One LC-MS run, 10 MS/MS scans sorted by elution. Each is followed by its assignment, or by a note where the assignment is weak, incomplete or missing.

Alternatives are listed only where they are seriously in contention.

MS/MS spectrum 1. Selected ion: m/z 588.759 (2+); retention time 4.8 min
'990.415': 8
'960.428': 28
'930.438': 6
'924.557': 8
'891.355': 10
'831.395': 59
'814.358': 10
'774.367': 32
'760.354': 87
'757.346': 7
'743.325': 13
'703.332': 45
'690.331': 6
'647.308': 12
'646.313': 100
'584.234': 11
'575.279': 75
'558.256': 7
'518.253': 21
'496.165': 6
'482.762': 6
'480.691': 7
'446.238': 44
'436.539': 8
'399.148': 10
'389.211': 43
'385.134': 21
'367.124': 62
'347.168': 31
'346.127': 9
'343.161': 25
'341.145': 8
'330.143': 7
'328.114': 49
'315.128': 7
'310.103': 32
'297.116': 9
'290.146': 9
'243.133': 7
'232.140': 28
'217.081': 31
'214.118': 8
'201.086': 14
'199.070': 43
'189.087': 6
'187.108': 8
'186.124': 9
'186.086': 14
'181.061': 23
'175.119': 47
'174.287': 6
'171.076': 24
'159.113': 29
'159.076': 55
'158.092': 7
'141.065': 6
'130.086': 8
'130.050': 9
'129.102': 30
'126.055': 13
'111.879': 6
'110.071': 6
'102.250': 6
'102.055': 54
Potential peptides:
* ESEANAEVD[Carbamidomethyl]R (70%)
* ESEANAE[Carbamidomethyl]VDR (5%)
* something unlisted (25%)
The peaks do not settle the modification site.
Measured neutral mass: 1175.503 Da
Marked peaks, taking the likeliest candidate:
y5	646.313
y6	760.354
y4	575.279
y7	831.395
a1	102.055
b3-H2O	328.114
y1	175.119
y3	446.238
b2-H2O	199.070
b2	217.081
y2	347.168
y8	960.428
int(AN)	186.086
int(EA)	201.086
y6-NH3	743.325
b6-H2O	584.234
y7-NH3	814.358
b4-H2O	399.148
b3	346.127
y2-NH3	330.143
y4-NH3	558.256
y1-NH3	158.092
int(EAN)	315.128
a2	189.087

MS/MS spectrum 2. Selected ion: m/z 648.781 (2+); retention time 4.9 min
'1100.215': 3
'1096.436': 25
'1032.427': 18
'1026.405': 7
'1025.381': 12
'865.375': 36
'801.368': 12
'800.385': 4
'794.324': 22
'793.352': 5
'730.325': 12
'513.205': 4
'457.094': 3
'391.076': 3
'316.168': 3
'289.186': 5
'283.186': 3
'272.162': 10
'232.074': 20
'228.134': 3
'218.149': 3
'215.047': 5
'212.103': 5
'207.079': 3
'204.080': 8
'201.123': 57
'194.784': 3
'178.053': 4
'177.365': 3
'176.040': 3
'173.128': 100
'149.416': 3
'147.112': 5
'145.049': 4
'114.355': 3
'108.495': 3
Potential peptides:
* SIAC[Carbamidomethyl]AGNEM[Oxidation]Q[Deamidated]AK (50%)
* SIAC[Carbamidomethyl]AGN[Deamidated]EM[Oxidation]QAK (45%)
The peaks do not settle the modification site.
Measured neutral mass: 1295.547 Da
Marked peaks, taking the likeliest candidate:
a2	173.128
b2	201.123
y8	865.375
y10	1096.436
y7	794.324
int(AC[Carbamidomethyl])	232.074
y8-CH4SO	801.368
b3	272.162
int(AC[Carbamidomethyl]-CO)	204.080
y1	147.112
y9²⁺	513.205
y2	218.149

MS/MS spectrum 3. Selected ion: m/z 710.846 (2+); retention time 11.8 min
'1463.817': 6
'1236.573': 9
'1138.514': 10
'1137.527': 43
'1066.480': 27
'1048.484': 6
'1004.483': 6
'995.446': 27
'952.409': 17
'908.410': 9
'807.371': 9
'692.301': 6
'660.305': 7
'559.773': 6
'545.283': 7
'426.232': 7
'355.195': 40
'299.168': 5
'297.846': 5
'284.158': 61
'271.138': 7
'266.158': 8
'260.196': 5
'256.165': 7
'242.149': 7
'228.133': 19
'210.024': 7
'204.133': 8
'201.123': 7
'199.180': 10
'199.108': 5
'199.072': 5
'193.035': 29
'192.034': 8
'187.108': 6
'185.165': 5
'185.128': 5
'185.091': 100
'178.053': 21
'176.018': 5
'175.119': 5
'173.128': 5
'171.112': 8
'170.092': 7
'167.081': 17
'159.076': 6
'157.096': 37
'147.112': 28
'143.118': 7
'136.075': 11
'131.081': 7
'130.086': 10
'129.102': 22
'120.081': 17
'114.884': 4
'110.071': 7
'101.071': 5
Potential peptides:
* [Acetyl]-AAVAASTFDNFHK (90%)
Monoisotopic mass: 1419.6783 Da; Measured neutral mass: 1419.677 Da; Stretches of unproven order: A1-A2, N10-F11
Marked peaks:
b2	185.091
b3	284.158
b11	1137.527
b4	355.195
a2	157.096
y1	147.112
y8	995.446
y9	1066.480
y1-H2O	129.102
imm(F)	120.081
b2-H2O	167.081
y1-NH3	130.086
y6	807.371
y7	908.410
y11	1236.573
int(AV)	171.112
y2-H2O	266.158
y5	660.305
int(AVA)	242.149
int(AV-CO)	143.118
a3	256.165
int(AS-CO)	131.081
b5	426.232
y4	545.283
imm(H)	110.071
y9-H2O	1048.484
int(AS)	159.076

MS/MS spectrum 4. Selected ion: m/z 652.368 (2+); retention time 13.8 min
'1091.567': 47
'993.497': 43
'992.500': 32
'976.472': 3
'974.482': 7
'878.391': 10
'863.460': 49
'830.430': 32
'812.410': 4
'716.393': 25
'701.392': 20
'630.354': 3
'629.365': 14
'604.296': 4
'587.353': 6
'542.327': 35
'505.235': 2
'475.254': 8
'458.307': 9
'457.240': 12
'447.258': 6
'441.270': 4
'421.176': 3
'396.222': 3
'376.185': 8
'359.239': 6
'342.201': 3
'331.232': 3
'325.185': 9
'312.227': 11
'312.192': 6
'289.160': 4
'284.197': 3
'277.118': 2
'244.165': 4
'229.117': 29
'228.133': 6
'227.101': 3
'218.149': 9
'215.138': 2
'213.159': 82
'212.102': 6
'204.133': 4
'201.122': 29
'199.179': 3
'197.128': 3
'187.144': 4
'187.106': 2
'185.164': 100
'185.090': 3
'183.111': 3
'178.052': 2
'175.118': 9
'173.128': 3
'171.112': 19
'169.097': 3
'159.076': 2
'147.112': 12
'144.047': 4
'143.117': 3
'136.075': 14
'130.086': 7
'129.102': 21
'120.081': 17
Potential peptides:
* VIVEFSSPNIAK (99%)
Monoisotopic mass: 1302.7184 Da; Measured neutral mass: 1302.721 Da; Stretches of unproven order: V1-I2, P8-N9
Marked peaks:
a2	185.164
b2	213.159
y8	863.460
y10	1091.567
y5	542.327
y9	992.500
y2-NH3	201.122
int(VE)	229.117
y7	716.393
y1-H2O	129.102
imm(F)	120.081
y6	629.365
y1	147.112
b3	312.227
y2	218.149
int(PNI)	325.185
int(VEF)	376.185
y1-NH3	130.086
y9-H2O	974.482
int(NI)	228.133
int(PN)	212.102
b4	441.270
int(PNIA)	396.222
int(IVE)	342.201
int(SP)	185.090
y3	331.232
int(EF)	277.118

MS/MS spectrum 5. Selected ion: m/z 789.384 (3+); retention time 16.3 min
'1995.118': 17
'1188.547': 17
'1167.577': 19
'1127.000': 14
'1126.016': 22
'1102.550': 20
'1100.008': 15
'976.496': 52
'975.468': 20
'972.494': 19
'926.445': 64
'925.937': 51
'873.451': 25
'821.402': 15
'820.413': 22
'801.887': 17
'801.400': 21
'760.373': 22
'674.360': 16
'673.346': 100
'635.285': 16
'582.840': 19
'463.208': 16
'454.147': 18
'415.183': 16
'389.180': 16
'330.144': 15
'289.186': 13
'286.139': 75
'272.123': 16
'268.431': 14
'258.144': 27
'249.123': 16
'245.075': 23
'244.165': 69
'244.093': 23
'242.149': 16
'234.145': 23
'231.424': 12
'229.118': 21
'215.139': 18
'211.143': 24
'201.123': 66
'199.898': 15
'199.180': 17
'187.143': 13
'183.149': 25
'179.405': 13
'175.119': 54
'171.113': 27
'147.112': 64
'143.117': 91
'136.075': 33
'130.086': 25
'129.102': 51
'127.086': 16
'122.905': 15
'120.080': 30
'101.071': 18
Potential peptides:
* LGDEVSYTTGDHLGVFPINDSK as its M+2 isotope (99%)
Monoisotopic mass: 2363.1281 Da; Measured neutral mass: 2365.130 Da (M+2 peak); Stretches of unproven order: S6-L13, G14-V15, P17-I18, N19-D20
Marked peaks:
y6	673.346
a2	143.117
b3	286.139
int(EV-CO)	201.123
y17²⁺+i	926.445
y1	147.112
y9	976.496
y1-H2O	129.102
y17²⁺	925.937
imm(Y)	136.075
imm(F)	120.080
a3	258.144
b2	171.113
y1-NH3	130.086
int(PI-CO)	183.149
int(PI)	211.143
y2	234.145
int(DE)	245.075
y7	820.413
y21²⁺	1126.016
int(EV)	229.118
y18²⁺	975.468
b4	415.183
y4	463.208

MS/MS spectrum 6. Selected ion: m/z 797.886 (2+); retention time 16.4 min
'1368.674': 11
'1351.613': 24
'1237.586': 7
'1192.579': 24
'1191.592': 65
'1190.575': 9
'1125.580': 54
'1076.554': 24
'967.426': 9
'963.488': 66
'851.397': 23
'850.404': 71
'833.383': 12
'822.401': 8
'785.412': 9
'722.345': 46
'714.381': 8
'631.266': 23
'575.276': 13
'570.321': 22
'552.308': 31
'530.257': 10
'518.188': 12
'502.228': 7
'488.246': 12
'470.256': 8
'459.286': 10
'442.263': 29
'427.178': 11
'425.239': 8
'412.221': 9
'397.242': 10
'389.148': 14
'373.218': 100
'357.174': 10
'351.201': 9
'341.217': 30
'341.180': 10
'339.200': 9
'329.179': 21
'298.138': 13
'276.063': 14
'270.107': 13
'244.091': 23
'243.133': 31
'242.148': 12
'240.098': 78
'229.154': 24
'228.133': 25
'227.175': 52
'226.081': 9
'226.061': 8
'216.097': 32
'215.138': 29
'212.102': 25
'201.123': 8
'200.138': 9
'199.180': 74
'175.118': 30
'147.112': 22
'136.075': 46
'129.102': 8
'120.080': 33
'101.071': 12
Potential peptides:
* LEDC[Carbamidomethyl]LIQFSDPTR as its M+1 isotope (98%)
Monoisotopic mass: 1592.7505 Da; Measured neutral mass: 1593.757 Da (M+1 peak); Stretches of unproven order: L1-E2, D3-C4, P11-T12
Marked peaks:
y3	373.218
y7	850.404
y8	963.488
y6	722.345
imm(F)	120.080
b2	243.133
y1	175.118
a2	215.138
y11	1351.613
y9	1076.554
b5	631.266
int(DC[Carbamidomethyl]L)	389.148
y5	575.276
y7-NH3	833.383
b4	518.188
imm(Q)	101.071
y4	488.246
int(DC[Carbamidomethyl]LI)	502.228

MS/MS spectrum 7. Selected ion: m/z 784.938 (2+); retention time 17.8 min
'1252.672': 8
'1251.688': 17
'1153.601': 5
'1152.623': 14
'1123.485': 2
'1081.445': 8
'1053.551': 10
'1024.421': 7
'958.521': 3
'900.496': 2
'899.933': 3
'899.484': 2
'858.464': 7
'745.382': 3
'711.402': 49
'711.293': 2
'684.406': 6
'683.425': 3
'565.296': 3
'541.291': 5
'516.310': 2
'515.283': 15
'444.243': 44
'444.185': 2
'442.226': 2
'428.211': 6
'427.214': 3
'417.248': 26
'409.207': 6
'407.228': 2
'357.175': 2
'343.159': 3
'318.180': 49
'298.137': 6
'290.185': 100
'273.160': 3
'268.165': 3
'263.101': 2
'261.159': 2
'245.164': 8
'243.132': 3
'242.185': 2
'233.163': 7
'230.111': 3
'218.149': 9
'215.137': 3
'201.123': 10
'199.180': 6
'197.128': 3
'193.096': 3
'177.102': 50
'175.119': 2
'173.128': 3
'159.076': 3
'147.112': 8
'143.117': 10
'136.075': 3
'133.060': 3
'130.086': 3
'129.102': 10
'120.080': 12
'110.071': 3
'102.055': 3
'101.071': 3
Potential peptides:
* [Carbamidomethyl]-FIVVDNIPVAPEAK (70%)
* something unlisted (30%)
Measured neutral mass: 1567.861 Da
Marked peaks:
a2	290.185
a1	177.102
y7	711.402
b2	318.180
y4	444.243
b3	417.248
y12	1251.688
y5	515.283
y11	1152.623
imm(F)	120.080
y1-H2O	129.102
y2-NH3	201.123
y10	1053.551
y2	218.149
y1	147.112
b7	858.464
int(APE)	298.137
int(VVDN)	428.211
int(PVA)	268.165
y1-NH3	130.086
y4-NH3	427.214
int(PV)	197.128
b6	745.382
int(DNI)	343.159
int(PVAPEA)	565.296
imm(E)	102.055
int(VDNI)	442.226
b4	516.310

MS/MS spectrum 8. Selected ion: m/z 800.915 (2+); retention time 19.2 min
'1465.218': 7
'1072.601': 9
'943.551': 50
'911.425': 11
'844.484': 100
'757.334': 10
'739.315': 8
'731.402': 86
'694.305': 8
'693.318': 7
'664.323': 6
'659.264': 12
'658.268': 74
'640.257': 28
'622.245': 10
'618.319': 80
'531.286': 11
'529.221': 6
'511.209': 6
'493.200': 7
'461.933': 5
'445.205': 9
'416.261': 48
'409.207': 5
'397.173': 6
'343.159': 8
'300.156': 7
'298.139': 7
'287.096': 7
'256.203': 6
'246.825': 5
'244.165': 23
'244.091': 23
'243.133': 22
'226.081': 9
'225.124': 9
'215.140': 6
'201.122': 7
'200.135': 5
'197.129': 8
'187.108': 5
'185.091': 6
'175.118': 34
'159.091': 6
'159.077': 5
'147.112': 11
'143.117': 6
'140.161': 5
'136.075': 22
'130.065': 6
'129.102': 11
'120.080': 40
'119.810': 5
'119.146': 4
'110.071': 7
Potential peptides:
* [Formyl]-TLGDNEVLLSDGAIR (75%)
* T[Formyl]LGDNEVLLSDGAIR (10%)
* something unlisted (15%)
The peaks do not settle the modification site.
Measured neutral mass: 1599.815 Da
Marked peaks, taking the likeliest candidate:
y8	844.484
y7	731.402
y6	618.319
b6	658.268
y9	943.551
y4	416.261
y1	175.118
b6-H2O	640.257
int(NE)	244.091
b2	243.133
y5	531.286
b7	757.334
int(NE-H2O)	226.081
y10	1072.601
b2-H2O	225.124
int(NEV)	343.159
b7-H2O	739.315
b3	300.156
int(LS)	201.122
int(GDN)	287.096
b5	529.221
b4-H2O	397.173
b5-H2O	511.209
a2	215.140

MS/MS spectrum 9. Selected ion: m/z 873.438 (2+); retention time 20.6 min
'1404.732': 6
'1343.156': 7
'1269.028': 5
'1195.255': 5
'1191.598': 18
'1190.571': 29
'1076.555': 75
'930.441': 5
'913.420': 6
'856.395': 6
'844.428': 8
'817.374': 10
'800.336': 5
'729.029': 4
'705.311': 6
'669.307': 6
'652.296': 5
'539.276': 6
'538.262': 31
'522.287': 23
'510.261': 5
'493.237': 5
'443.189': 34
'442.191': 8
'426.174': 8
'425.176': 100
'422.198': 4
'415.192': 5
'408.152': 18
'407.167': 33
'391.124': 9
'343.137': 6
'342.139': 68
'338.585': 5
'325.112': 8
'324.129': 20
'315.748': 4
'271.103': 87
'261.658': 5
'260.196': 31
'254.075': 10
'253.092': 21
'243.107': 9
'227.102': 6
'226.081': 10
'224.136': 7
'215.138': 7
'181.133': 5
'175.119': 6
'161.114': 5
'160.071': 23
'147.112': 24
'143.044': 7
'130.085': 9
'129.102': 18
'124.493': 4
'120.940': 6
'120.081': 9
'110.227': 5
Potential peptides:
* [Formyl]-NQATLNPENTIFDIK (90%)
Monoisotopic mass: 1744.8632 Da; Measured neutral mass: 1744.861 Da; Stretches of unproven order: L5-N6, P7-I11, F12-D13
Marked peaks:
b4-H2O	425.176
b2	271.103
y9	1076.555
b3	342.139
b4	443.189
b5-H2O	538.262
y2	260.196
y1	147.112
y4	522.287
b2-H2O	253.092
b3-H2O	324.129
y1-H2O	129.102
b2-NH3	254.075
a2	243.107
imm(F)	120.081
y1-NH3	130.085
int(PENT)	442.191
b3-NH3	325.112
int(TL)	215.138
b1	143.044
y12	1404.732
int(PE)	227.102
b6-H2O	652.296
a4	415.192

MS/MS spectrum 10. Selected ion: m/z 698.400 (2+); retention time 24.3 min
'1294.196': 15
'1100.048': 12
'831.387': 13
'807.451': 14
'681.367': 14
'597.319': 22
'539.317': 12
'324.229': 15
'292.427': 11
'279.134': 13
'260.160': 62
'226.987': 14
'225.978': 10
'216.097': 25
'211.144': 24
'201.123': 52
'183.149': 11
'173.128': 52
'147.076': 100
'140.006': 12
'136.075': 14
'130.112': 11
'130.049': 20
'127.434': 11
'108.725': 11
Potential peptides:
* SLADPLPLLSQLQ as its M+1 isotope (90%)
Monoisotopic mass: 1393.7817 Da; Measured neutral mass: 1394.785 Da (M+1 peak); Stretches of unproven order: S1-L2, A3-L6, P7-L8, L9-Q11
Marked peaks:
y1	147.076
y2	260.160
b2	201.123
a2	173.128
int(SQ)	216.097
int(PL)	211.144
b6	597.319
y1-NH3	130.049
b8	807.451
int(PLLSQ)	539.317
int(PL-CO)	183.149

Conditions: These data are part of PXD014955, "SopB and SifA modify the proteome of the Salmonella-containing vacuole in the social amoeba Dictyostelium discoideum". Species in the dataset: Dictyostelium discoideum and Salmonella enterica subsp. enterica serovar Typhimurium str. 14028S. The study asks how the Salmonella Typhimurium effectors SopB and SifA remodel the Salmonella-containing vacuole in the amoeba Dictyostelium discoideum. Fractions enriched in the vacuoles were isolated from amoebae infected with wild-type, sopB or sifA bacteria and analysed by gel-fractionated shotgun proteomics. Recorded for this sample: fraction: gel slice 4. The sample was digested using trypsin. Precursors were fragmented using HCD; instrument: Q Exactive.